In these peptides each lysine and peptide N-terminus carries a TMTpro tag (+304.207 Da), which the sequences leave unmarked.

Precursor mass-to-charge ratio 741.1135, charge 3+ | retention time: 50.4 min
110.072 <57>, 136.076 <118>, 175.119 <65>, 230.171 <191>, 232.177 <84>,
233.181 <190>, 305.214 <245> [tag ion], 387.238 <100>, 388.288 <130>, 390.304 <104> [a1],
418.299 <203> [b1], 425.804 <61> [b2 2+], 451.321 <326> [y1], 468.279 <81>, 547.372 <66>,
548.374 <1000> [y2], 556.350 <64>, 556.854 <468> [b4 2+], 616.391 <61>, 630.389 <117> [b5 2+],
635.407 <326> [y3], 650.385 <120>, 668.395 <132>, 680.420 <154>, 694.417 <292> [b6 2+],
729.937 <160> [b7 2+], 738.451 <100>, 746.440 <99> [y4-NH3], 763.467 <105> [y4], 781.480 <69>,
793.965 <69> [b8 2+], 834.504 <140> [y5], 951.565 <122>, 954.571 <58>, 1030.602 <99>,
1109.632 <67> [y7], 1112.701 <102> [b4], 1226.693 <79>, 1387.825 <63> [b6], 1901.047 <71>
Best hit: LKFDFQAQSPK
Est. probability: 99%
Calculated monoisotopic mass: 2220.3088 Da
Mass error: +4.4 ppm
Share of listed intensity explained: 64%
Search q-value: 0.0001
Organism: Mus musculus
Observed mass: 2220.319 Da

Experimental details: Biological source: Mus musculus. The sample: run type: fraction series; material: liver; fraction: 15. The enzyme used for digestion was trypsin. MS instrument: Orbitrap Exploris 480 | fragmentation: HCD.